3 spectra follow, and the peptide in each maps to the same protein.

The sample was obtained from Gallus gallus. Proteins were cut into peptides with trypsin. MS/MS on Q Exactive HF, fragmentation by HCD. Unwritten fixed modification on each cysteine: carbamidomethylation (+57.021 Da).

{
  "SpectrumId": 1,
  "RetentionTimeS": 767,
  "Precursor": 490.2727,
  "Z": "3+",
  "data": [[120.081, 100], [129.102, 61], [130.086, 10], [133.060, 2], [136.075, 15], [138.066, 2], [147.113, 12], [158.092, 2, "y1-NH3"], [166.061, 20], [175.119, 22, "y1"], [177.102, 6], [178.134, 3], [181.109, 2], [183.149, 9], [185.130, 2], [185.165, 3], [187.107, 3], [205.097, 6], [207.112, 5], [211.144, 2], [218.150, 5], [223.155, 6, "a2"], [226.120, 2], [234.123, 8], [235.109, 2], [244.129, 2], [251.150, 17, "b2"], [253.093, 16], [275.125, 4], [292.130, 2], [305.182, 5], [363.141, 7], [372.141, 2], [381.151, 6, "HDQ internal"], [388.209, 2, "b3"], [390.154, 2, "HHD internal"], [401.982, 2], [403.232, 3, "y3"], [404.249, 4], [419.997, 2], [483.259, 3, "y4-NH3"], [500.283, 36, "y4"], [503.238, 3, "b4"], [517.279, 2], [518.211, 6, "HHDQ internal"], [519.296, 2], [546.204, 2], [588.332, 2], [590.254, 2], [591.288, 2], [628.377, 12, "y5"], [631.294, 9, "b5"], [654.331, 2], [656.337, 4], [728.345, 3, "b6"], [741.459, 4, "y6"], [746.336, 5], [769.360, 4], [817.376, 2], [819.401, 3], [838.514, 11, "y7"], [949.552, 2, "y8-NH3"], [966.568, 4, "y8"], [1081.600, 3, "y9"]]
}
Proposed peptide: IHHDQPIKPLDR
Chance of being right: 0.99
Close rivals: none
Probably co-isolated: FGSDDKYHDVSAK (3+), giving 147.113 is y1 | 205.097 is b2 | 218.150 is y2 | 292.130 is b3 | 305.182 is y3 | 404.249 is y4 | 656.337 is y6 | 819.401 is y7

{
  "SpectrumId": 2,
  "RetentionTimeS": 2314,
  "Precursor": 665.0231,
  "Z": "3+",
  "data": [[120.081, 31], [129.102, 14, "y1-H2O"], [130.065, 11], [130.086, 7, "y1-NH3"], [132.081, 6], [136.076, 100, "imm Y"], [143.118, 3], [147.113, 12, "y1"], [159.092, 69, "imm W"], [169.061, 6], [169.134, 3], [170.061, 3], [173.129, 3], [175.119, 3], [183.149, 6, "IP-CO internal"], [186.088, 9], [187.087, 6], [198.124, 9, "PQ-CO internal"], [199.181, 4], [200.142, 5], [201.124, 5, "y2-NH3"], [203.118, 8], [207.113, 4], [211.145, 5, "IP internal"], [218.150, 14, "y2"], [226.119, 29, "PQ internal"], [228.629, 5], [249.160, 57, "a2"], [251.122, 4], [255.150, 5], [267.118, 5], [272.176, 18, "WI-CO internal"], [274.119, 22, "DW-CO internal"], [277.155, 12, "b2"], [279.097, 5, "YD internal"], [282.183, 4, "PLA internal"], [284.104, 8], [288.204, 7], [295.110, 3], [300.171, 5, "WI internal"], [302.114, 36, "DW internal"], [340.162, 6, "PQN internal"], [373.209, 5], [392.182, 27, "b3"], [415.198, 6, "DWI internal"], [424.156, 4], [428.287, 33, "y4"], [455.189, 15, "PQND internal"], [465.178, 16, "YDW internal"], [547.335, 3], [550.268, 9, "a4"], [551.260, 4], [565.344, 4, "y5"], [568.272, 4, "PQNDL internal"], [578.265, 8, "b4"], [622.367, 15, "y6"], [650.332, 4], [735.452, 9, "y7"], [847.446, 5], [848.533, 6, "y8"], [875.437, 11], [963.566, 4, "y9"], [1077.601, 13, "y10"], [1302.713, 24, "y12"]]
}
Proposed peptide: IYDWIPQNDLLGHPLAK
Chance of being right: 0.99
Close rivals: none

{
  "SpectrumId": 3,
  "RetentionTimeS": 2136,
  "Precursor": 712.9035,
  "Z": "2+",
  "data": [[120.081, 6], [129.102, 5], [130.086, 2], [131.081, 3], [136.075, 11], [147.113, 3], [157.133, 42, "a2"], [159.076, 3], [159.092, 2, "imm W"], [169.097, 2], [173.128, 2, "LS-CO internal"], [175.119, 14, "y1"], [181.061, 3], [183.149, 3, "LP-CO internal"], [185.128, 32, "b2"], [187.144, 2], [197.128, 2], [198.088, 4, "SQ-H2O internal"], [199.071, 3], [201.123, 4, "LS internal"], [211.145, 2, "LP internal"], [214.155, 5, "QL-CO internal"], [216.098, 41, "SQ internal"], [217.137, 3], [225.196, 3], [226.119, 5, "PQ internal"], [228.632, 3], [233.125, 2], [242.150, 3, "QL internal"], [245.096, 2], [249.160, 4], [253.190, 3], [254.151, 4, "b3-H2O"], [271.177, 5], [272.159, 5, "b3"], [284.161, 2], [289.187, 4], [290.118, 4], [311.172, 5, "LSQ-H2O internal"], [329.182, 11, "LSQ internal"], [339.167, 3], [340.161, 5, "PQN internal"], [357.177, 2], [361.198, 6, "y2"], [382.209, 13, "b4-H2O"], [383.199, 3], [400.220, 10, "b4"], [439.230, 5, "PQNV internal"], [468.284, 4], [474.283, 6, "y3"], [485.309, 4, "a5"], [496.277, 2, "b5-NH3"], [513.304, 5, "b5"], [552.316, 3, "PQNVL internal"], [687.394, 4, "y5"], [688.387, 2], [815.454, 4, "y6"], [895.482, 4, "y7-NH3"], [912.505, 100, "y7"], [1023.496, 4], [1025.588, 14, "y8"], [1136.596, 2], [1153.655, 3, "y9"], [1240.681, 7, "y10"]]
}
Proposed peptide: ALSQLPQNVLWR
Chance of being right: 0.99
Close rivals: none

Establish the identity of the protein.
glucuronosyltransferase (UGT2A1, A0A8V0XIM9).

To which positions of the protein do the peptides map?
ALSQLPQNVLWR (621-632), IYDWIPQNDLLGHPLAK (647-663), IHHDQPIKPLDR (742-753).

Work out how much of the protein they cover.
5% coverage, from 41 of 822 residues.